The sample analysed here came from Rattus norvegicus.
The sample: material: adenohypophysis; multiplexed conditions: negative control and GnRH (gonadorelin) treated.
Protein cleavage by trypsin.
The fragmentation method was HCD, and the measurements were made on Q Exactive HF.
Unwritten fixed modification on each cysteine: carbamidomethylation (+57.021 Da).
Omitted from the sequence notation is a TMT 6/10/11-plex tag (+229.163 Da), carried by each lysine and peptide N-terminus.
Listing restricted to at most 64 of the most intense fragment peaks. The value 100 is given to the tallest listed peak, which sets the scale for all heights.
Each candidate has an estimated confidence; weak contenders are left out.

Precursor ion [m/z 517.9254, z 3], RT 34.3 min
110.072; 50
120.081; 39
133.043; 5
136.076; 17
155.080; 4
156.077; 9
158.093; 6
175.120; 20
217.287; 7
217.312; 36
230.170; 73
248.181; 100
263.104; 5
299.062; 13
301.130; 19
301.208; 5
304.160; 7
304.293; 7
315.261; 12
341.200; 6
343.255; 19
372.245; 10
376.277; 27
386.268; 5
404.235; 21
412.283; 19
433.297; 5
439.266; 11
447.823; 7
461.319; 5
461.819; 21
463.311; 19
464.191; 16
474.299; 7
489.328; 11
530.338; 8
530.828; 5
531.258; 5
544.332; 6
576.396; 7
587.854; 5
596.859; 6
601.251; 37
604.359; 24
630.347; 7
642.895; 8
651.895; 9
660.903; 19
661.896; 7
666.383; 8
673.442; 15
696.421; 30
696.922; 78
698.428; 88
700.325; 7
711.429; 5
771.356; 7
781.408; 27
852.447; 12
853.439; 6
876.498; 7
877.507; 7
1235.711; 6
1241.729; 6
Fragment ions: 175.120 y1 +R | 304.160 y2 +E | 464.191 y3 +C | 601.251 y4 +H | 301.130 y4 2+ | 700.325 y5 +V | 771.356 y6 +A | 301.208 b1 +A | 372.245 b2 +A | 666.383 b4 +FF | 781.408 b5 +D | 852.447 b6 +A | 158.093 y1-NH3 | 110.072 immonium H | 120.081 immonium F | 133.043 immonium C(cam) | 230.170 cleaved tag
Possible identities:
- AAFFDAVHCER, high
Formula: C66[13C]4H103N18[15N]O19S
Mass error: +2.6 ppm
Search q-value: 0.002
Measured neutral mass: 1550.754 Da
Termini: one end was not made by the enzyme
Residues the ladder does not order: none